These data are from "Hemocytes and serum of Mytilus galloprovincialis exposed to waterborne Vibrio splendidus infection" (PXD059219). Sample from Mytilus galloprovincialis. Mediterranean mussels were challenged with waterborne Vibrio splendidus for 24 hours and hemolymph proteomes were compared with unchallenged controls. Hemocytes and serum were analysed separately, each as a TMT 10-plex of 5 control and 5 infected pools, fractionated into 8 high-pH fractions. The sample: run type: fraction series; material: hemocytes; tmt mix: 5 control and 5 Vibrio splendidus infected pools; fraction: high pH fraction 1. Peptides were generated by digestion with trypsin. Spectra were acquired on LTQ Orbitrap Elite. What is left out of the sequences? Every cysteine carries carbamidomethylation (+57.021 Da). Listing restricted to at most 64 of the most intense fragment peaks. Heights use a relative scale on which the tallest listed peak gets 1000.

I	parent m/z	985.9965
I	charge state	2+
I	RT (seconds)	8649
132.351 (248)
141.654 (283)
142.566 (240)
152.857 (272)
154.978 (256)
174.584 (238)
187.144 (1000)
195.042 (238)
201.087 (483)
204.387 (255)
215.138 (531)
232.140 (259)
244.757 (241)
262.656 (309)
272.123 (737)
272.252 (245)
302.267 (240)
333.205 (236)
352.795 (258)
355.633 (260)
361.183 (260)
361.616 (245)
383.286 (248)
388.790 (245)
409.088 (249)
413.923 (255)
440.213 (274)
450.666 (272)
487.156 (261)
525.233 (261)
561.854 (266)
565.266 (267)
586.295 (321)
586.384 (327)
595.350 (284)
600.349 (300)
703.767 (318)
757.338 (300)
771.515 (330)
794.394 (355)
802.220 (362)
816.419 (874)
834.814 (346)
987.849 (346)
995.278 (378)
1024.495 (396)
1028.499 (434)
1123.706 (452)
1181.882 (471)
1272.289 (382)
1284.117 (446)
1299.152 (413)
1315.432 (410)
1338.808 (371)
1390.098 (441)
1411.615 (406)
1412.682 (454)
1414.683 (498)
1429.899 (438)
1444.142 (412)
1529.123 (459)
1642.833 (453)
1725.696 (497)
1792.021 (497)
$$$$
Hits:
* TIAEAAWTVPDINVEEGR: more likely than not, 75%
* something unlisted: less likely, 25%
Neutral mass: 1969.978 Da
Fragment annotation: 187.144: a2, 215.138: b2, 232.140: y2, 361.183: y3, 816.419: y7, 1028.499: y9, 1414.683: y12